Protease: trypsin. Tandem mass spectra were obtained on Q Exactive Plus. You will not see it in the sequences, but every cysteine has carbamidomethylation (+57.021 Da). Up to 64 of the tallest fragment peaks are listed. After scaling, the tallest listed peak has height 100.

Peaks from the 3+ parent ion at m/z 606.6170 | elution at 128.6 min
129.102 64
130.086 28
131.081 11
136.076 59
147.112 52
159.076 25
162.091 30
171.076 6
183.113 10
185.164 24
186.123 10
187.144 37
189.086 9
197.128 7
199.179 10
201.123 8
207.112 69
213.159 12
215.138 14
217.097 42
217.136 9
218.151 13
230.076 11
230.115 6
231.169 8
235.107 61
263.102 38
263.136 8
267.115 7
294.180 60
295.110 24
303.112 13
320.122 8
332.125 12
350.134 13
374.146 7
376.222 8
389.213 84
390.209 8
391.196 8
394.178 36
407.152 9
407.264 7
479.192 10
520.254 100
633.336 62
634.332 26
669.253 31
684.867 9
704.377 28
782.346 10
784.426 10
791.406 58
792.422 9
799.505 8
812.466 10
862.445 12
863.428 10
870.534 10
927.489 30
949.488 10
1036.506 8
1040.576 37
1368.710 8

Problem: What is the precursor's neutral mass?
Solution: First m/z − 1.00728, then × 3: 1816.829 Da.

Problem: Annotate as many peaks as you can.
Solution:
147.112 y1
218.151 y2
389.213 y4
520.254 y5
633.336 y6
704.377 y7
791.406 y8
862.445 y9
1036.506 y11
263.102 b2
350.134 b3
669.253 b6
129.102 y1-H2O
130.086 y1-NH3
201.123 y2-NH3
332.125 b3-H2O
479.192 b4-H2O
235.107 a2
131.081 int(SA-CO)
159.076 int(SA)
230.115 int(ASA)
303.112 int(MGN)
320.122 int(FGD)
374.146 int(MGNA)
407.152 int(DSFG)

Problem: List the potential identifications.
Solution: FDSFGDLSSASAIMGNAK
Conf.: 0.99
Lower-ranked matches: none

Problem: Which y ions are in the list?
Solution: y1, y2, y4, y5, y6, y7, y8, y9 and y11.